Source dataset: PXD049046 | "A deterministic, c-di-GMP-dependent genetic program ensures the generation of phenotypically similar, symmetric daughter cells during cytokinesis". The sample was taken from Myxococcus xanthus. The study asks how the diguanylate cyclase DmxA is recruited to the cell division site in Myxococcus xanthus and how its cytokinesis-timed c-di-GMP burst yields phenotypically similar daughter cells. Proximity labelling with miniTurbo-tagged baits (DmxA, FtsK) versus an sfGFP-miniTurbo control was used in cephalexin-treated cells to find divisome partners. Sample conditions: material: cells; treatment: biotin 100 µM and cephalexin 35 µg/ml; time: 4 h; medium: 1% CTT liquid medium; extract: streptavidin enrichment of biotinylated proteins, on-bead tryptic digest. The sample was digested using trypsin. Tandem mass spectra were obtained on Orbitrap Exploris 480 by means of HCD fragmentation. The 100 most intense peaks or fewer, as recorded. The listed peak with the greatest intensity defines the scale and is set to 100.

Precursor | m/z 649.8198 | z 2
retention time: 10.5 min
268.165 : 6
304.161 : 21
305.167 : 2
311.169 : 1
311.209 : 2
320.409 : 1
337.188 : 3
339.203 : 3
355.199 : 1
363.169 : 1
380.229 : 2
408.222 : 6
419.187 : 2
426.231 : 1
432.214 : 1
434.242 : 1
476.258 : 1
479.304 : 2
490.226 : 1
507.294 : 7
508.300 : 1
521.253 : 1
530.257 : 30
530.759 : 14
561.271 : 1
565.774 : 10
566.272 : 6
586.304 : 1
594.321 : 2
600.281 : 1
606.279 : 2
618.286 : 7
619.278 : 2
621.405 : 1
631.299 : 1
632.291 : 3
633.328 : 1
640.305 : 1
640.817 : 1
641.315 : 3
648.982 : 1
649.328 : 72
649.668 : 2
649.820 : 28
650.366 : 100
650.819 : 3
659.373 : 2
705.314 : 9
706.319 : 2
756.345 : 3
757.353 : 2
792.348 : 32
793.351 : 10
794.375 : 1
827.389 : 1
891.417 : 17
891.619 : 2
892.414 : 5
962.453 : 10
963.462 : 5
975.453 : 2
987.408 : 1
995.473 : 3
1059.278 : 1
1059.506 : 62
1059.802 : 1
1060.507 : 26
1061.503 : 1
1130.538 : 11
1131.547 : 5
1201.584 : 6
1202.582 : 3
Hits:
- PAAPAVSSGAADER, 0.99
Elemental formula: C53H87N17O21; Precursor error: -0.9 ppm; Bonds covered: 12 of 13; Precursor neutral mass: 1297.625 Da; Stretches of unproven order: E13-R14
Identified fragments: 1059.506 [y11], 792.348 [y8], 530.257 [y11++], 649.820 [precursor++], 1060.507 [y11 M+1], 304.161 [y2], 891.417 [y9], 530.759 [y11++ M+1], 1130.538 [y12], 565.774 [y12++], 793.351 [y8 M+1], 962.453 [y10], 705.314 [y7], 618.286 [y6], 507.294 [b6], 1201.584 [y13], 408.222 [b5], 566.272 [y12++ M+1], 268.165 [internal PAV], 1131.547 [y12 M+1], 892.414 [y9 M+1], 963.462 [y10 M+1], 337.188 [b4], 1202.582 [y13 M+1], 339.203 [internal APAV], 995.473 [b12], 641.315 [precursor-NH3++], 305.167 [y2 M+1], 706.319 [y7 M+1], 594.321 [b7], 380.229 [a5], 419.187 [y3], 640.817 [precursor-H2O++], 355.199 [internal PAVS], 561.271 [y5], 1061.503 [y11 M+2], 521.253 [y11-H2O++], 508.300 [b6 M+1], 490.226 [y4], 600.281 [y6-H2O], 311.169 [internal AAPA]